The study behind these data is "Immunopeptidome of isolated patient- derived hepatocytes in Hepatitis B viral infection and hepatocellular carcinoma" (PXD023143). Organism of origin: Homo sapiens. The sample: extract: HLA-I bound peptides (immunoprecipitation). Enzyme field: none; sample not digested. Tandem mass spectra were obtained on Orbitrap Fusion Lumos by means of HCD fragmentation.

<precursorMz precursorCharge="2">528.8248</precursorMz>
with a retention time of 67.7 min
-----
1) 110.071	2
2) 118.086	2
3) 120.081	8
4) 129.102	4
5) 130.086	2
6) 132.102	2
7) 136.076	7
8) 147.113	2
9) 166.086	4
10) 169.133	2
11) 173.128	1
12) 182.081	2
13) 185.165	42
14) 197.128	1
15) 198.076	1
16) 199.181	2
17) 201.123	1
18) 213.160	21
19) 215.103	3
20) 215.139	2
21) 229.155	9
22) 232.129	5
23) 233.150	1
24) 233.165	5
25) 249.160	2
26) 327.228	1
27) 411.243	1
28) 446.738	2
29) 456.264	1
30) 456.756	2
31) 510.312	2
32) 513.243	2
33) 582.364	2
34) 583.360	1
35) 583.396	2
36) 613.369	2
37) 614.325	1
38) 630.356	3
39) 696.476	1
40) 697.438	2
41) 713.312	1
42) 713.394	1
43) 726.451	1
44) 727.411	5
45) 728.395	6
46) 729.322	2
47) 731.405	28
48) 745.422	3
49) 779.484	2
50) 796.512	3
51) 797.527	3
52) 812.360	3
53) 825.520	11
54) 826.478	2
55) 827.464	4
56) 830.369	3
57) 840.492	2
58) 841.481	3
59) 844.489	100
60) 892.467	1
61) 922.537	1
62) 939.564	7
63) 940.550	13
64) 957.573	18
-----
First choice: VLLTRLENV
Certainty: firm
PTMs: none
Elemental formula: C47H85N13O14
Calculated mass: 1055.6339 Da
Error: +1.1 ppm
Matched intensity: 71%
Bonds covered: 8 of 8
Precursor neutral mass: 1055.635 Da
Order taken from the database: none
Peak annotations: y7+ (844.489); a2+ (185.165); y6+ (731.405); b2+ (213.160); y8+ (957.573); y8-NH3+ (940.550); b7+ (825.520); b8+ (939.564); y2+ (232.129); y7-NH3+ (827.464); y5+ (630.356); a7+ (797.527); y2-NH3+ (215.103); y7-H2O+ (826.478); y1+ (118.086); internal LT (215.139); b5+ (583.396); b6+ (696.476); internal LT-H2O (197.128); b8-NH3+ (922.537); y6-H2O+ (713.394)